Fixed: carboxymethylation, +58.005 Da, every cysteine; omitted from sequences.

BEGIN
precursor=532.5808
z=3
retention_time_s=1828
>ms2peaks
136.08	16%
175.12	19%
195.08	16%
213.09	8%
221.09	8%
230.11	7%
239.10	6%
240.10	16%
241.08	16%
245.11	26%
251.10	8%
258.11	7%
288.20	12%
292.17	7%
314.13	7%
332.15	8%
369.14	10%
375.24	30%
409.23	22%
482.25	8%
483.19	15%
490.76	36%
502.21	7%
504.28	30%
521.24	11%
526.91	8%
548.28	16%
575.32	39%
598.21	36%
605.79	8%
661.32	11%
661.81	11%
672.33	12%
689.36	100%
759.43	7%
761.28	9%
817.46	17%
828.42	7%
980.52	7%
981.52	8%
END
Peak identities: 175.12 [y1] | 288.20 [y2] | 375.24 [y3] | 504.28 [y4] | 575.32 [y5] | 689.36 [y6] | 817.46 [y7] | 409.23 [y7^2] | 980.52 [y8] | 490.76 [y8^2] | 548.28 [y9^2] | 605.79 [y10^2] | 258.11 [b2] | 672.33 [y6-NH3] | 482.25 [y8-NH3^2] | 240.10 [b2-H2O] | 241.08 [b2-NH3] | 369.14 [b3-NH3] | 483.19 [b4-H2O] | 598.21 [b5-H2O] | 761.28 [b6-H2O] | 502.21 [b8-H2O^2] | 230.11 [a2] | 292.17 [int(YK)] | 521.24 [int(N(+0.98)YKN)] | 136.08 [immonium Y] | 981.52 [y8 iso1]
Peptide candidates:
* QEQDN(+0.98)YKNAESLR [0.99]
PTMs: deamidation on N5
Molecular formula: C65H102N20O27
Calculated monoisotopic mass: 1594.7223 Da
Intensity explained: 80%
Protein match: Paramyosin (MEDL_24660, A0A8S3RM96)
Protein positions: 698-710
Residues the ladder does not order: Q1-E2

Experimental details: Taxonomy: Mytilus edulis. Digestion enzyme: trypsin. The instrument was Orbitrap Fusion.